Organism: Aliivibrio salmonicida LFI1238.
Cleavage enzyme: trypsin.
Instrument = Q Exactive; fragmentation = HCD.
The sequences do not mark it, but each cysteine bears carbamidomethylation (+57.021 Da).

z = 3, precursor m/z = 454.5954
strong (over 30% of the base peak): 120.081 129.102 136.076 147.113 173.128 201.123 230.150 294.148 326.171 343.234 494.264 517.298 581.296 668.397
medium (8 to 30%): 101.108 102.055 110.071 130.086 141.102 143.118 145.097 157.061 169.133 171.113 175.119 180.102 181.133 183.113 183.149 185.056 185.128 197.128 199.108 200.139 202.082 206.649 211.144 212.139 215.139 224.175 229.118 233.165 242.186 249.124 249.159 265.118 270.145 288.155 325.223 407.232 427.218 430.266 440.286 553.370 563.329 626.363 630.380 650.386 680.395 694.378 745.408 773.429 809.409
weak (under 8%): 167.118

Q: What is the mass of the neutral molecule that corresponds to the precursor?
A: Using (m/z − 1.00728) × 3, the mass is 1360.764 Da.

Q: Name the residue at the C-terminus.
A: Lysine (K).

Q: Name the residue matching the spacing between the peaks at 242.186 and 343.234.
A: The residue mass of threonine (T) is 101.048, which matches the gap of 101.048.

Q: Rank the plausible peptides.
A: KLTPLDISSLM(+15.99)K
Conf.: 99%

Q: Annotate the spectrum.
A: a1 at 101.108, y1-H2O at 129.102, y1-NH3 at 130.086, y1 at 147.113, b2-H2O at 224.175, y2-CH4SO at 230.150, b2 at 242.186, int ISS-H2O at 270.145, int ISS at 288.155, y2 at 294.148, b3-H2O at 325.223, int PLD at 326.171, b3 at 343.234, y3 at 407.232, int TPLD at 427.218, y4-CH4SO at 430.266, b4 at 440.286, y4 at 494.264, y5-CH4SO at 517.298, b5 at 553.370, y5 at 581.296, y6-CH4SO at 630.380, b6-H2O at 650.386, b6 at 668.397, y6 at 694.378, y7-CH4SO at 745.408, y7 at 809.409

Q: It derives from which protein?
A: UPF0246 protein VSAL_I2547 (VSAL_I2547, B6EKX9), residues 40 to 51.

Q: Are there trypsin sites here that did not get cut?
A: Yes: after K1 (1 in all).